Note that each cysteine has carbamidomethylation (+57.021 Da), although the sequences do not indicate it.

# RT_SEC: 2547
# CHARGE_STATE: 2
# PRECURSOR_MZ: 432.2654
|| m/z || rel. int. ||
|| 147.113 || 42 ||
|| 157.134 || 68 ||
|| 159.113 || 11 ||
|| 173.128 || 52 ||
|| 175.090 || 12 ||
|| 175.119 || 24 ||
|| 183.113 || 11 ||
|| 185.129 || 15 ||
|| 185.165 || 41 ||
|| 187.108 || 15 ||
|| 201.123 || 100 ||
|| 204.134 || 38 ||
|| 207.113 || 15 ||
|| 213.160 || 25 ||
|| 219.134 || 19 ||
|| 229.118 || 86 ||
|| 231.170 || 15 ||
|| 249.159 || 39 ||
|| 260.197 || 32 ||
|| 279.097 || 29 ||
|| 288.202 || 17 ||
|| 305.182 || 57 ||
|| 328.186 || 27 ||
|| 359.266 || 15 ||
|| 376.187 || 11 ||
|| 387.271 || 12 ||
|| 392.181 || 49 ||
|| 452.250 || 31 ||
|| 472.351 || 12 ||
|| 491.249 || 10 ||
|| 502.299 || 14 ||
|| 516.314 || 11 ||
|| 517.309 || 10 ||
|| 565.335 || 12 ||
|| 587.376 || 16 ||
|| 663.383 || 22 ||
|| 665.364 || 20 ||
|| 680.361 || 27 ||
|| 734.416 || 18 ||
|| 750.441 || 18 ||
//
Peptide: LYDIVIK - tentative, 50% or IYDIVLK - tentative, 50%
Neutral mass: 862.516 Da
Assignments, taking the likeliest candidate:
147.113: y_1
260.197: y_2
359.266: y_3
472.351: y_4
587.376: y_5
750.441: y_6
392.181: b_3
249.159: a_2
328.186: DIV internal
491.249: YDIV internal

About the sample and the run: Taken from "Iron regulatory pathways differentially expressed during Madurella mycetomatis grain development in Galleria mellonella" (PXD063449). This sample is of Madurella mycetomatis origin. Sample conditions: strain: MM55; material: mycelia; treatment: iron limitation; time: 7 days; medium: iron-deplete yeast nitrogen base with glucose and glutamine, pH 6.5; extract: SDS lysate, FASP tryptic digest. The peptides come from proteins digested with trypsin. Fragment spectra were generated by HCD and measured on Q Exactive.